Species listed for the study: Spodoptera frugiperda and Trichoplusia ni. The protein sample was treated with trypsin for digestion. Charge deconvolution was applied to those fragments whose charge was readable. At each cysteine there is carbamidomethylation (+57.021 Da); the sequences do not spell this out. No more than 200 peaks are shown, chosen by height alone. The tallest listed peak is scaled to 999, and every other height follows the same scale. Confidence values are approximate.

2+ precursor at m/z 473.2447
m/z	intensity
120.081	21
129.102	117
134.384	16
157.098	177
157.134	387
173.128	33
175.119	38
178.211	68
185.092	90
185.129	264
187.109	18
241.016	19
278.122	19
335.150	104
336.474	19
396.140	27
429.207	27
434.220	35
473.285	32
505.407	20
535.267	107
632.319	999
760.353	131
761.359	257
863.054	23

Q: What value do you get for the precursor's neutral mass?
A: The calculation (m/z − 1.00728) × 2 returns 944.475 Da.

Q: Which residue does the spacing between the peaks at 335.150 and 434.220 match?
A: The separation is 99.070, consistent with valine (V) at residue mass 99.068.

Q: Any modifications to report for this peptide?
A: No.

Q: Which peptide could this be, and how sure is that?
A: ALEPTVCR (confident)

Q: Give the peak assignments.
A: a2 = 157.134 | y1 = 175.119 | b2 = 185.129 | y2 = 335.150 | y7-NH3^2+ = 429.207 | y3 = 434.220 | y4 = 535.267 | y5 = 632.319 | y6 = 761.359

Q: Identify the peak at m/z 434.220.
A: Assignment for m/z 434.220: y3, i.e. the last 3 residues (VCR), charge 1+.